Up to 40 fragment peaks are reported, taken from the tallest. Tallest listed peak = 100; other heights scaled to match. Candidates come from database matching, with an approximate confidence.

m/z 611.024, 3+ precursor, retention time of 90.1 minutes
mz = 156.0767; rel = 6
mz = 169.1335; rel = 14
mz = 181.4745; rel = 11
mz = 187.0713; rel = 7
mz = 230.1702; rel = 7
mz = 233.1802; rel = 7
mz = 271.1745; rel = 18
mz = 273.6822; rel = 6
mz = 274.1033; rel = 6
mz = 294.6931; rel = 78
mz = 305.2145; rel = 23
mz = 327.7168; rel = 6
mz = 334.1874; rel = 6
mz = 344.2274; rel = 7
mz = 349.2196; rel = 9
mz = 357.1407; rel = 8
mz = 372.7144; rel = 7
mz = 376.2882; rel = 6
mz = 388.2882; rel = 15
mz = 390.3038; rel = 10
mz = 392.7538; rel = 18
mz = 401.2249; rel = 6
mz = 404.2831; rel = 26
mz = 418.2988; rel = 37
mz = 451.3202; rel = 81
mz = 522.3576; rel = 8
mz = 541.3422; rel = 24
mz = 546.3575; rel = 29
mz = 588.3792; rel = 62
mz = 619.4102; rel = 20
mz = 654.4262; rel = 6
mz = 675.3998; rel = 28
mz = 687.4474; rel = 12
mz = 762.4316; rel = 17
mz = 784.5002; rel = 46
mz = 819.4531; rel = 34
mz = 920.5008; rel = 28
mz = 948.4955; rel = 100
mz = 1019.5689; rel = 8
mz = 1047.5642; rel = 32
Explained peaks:
187.0713,internal GE
274.1033,internal ESG
294.6931,y2(2+)
305.2145,whole tag
334.1874,internal PVH
344.2274,y3(2+)
390.3038,a1
392.7538,y4(2+)
418.2988,b1
451.3202,y1
546.3575,b2
588.3792,y2
675.3998,b3
687.4474,y3
762.4316,b4
784.5002,y4
819.4531,b5
920.5008,a6
948.4955,b6
1019.5689,a7
1047.5642,b7
Matches:
  [+304.2071]-LQESGEVPVHK[+304.2071] - 0.99
Modified residues: a TMTpro tag on the N-terminus and a TMTpro tag on K11 | Molecular formula: C69[13C]14H137N17[15N]4O24 | Calculated monoisotopic mass: 1830.0496 Da | Observed mass: 1830.050 Da

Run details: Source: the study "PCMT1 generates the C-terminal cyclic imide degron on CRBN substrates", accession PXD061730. The study's record names Homo sapiens and Mus musculus. Sample conditions: run type: fraction series; material: hippocampus; tmt channels: wild type and Crbn knockout mice (4 each); fraction: 4. Cleavage enzyme: trypsin. The fragmentation method was HCD, and the measurements were made on Orbitrap Eclipse.